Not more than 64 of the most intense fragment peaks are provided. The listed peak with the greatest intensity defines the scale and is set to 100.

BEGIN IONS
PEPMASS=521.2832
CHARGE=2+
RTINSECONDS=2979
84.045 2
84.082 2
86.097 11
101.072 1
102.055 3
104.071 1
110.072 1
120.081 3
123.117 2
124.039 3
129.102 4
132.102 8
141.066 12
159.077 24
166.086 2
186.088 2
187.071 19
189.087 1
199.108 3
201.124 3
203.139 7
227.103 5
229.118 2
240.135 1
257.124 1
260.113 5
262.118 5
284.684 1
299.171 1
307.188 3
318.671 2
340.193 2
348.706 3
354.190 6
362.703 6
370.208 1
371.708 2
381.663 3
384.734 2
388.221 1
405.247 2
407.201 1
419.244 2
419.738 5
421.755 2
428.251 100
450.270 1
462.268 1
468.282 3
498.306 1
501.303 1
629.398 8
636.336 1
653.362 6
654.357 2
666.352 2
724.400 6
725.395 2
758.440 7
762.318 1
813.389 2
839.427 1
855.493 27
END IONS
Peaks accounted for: 84.045 is imm. E-H2O, 84.082 is imm. K-NH3, 86.097 is imm. L/I, 101.072 is imm. Q, 102.055 is imm. E, 132.102 is y1, 159.077 is a2, 186.088 is int GQ, 187.071 is b2, 199.108 is int EP-CO, 203.139 is y2, 227.103 is int EP, 257.124 is int GQA, 299.171 is int LGQ, 318.671 is b6-H2O(2+), 370.208 is y4-H2O, 388.221 is y4, 419.244 is y8-H2O(2+), 419.738 is y8-NH3(2+), 428.251 is y8(2+), 468.282 is int PEKL, 501.303 is y5, 629.398 is y6, 636.336 is b6-H2O, 653.362 is int PEKLGQ, 758.440 is y7, 839.427 is b8, 855.493 is y8
Potential peptides:
  GEPEKLGQAL 99%
Elemental formula: C45H76N12O16
Cleavages seen: 7 of 9
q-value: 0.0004
Protein: Vigilin (HDLBP, Q00341)
Order not shown by the fragments: G1-E2, G7-Q8

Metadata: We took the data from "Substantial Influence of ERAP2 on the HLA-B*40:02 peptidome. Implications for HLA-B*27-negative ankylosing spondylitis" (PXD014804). The sample was obtained from Homo sapiens. Sample conditions: strain: HMy2.C1R transfected with HLA-B*40:02; material: B lymphoblastoid cells; extract: HLA class I-bound peptides (W6/32 immunoaffinity, acid elution). Digestion: none; peptides measured without protease treatment. The fragmentation method was HCD, and the measurements were made on Q Exactive.